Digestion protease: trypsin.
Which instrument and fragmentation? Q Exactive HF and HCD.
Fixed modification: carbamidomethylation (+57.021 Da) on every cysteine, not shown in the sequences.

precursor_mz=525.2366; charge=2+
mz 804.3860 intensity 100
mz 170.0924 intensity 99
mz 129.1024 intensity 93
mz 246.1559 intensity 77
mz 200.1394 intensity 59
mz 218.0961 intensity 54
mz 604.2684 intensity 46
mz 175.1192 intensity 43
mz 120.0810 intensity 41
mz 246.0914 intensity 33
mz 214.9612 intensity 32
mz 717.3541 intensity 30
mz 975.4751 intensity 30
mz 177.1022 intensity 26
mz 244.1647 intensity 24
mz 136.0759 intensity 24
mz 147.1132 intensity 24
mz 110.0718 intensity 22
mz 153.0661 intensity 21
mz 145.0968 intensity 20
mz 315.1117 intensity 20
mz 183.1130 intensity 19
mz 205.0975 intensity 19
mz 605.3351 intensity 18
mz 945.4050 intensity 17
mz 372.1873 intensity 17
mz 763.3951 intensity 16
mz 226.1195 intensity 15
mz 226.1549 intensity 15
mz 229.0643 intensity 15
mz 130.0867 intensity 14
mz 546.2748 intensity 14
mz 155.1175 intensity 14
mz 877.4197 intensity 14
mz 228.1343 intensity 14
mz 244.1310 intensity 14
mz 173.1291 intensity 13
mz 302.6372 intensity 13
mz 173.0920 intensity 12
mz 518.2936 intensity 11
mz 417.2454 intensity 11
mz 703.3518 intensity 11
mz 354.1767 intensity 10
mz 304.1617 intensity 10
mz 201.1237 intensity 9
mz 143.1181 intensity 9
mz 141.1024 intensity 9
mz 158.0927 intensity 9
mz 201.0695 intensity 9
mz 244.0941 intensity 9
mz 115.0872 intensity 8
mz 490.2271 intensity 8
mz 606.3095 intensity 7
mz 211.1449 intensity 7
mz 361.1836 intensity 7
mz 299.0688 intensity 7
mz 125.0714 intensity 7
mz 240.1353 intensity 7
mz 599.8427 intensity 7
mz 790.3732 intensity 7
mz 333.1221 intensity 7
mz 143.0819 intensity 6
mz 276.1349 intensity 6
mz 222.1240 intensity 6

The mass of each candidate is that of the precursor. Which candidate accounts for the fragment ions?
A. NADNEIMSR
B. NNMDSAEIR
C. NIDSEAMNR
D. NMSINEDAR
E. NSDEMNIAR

D, which is NMSINEDAR.

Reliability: 99%
Peak labels: y1+ at 175.1192, y2+ at 246.1559, y3+ at 361.1836, y4+ at 490.2271, y5+ at 604.2684, y5++ at 302.6372, y6+ at 717.3541, y7+ at 804.3860, b2+ at 246.0914, b3+ at 333.1221, y1-NH3+ at 158.0927, b2-NH3+ at 229.0643, b3-H2O+ at 315.1117, a2+ at 218.0961